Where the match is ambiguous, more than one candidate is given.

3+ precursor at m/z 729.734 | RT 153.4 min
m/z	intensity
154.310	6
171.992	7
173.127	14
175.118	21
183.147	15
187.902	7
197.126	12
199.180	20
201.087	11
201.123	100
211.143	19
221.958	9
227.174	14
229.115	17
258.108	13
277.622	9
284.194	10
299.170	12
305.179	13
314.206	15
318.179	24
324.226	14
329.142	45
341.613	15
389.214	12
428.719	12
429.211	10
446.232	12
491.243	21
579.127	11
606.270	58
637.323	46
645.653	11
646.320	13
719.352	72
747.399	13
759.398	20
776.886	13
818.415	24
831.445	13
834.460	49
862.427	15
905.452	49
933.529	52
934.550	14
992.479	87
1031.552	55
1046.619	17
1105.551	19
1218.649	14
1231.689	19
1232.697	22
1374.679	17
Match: AEQLGFLPIILSSVLDGEASK
Posterior probability: 0.99
Also possible: none close
Theoretical neutral mass: 2186.1835 Da
Cleavages seen: 13 of 20
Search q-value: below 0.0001
Protein: Gck (MEDL_62186, A0A8S3V1R3)
Precursor neutral mass: 2186.180 Da
Residues whose order the peaks leave open: A1-E2, L4-F6, P8-I9, G17-E18, A19-K21
What each peak is: 992.48 (y10); 719.35 (y7); 606.27 (y6); 905.45 (y9); 329.14 (b3); 818.42 (y8); 318.18 (internal LGF); 491.24 (y5); 759.40 (b7); 1105.55 (y11); 314.21 (internal ILS); 324.23 (internal LPI); 1218.65 (y12); 258.11 (internal GEA); 305.18 (y3); 646.32 (b6); 299.17 (internal QLG); 201.09 (b2)

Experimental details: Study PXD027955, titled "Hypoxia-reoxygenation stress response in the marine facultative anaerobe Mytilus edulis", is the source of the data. Taxonomy: Mytilus edulis. The sample: material: digestive gland mitochondria; extract: phosphoprotein enrichment; treatment: normoxic control. The proteins were cleaved with trypsin. For these measurements the instrument was Q Exactive.